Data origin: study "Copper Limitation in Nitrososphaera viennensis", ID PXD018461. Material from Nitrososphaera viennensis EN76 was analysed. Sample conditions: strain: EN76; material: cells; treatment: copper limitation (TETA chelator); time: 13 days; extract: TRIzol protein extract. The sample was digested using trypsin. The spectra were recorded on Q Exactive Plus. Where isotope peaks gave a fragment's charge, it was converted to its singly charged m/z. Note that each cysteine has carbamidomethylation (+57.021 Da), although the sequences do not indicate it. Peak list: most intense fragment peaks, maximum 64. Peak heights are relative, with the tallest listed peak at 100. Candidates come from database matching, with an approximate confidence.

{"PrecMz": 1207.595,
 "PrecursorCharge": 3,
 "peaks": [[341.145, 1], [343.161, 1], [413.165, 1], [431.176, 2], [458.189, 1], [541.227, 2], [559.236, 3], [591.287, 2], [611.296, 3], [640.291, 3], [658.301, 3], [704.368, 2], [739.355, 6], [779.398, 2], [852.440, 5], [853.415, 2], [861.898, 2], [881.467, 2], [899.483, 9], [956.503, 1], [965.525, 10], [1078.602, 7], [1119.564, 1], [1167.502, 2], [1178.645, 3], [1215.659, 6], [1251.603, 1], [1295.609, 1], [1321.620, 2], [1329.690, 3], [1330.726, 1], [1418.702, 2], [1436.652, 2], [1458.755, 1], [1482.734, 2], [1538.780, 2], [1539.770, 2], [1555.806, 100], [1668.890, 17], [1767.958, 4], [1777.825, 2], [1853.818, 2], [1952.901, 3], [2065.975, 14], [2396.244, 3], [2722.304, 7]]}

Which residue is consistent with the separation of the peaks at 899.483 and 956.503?
The observed gap, 57.020, agrees with the residue mass of glycine (G), 57.021.

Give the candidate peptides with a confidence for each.
VQDDTVKLGYSDDQTGMVIPENHLLIQSMAFR
Confidence: confident
Lower-ranked matches: n/a

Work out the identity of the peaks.
internal PEN at 341.145, b3 at 343.161, internal DDTV at 431.176, b4 at 458.189, b5-H2O at 541.227, b5 at 559.236, internal PENHL at 591.287, y5 at 611.296, b6-H2O at 640.291, b6 at 658.301, internal PENHLL at 704.368, y6 at 739.355, y7 at 852.440, b16++ at 861.898, b8-H2O at 881.467, b8 at 899.483, b9 at 956.503, y8 at 965.525, y9 at 1078.602, b10 at 1119.564, y10 at 1215.659, y22++ at 1251.603, b12 at 1321.620, b13 at 1436.652, y12 at 1458.755, y13-NH3 at 1538.780, y13 at 1555.806, y14 at 1668.890, y15 at 1767.958, b17 at 1853.818, b18 at 1952.901, b19 at 2065.975, y24 at 2722.304

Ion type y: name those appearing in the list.
y5, y6, y7, y8, y9, y10, y12, y13, y14, y15, y22 and y24.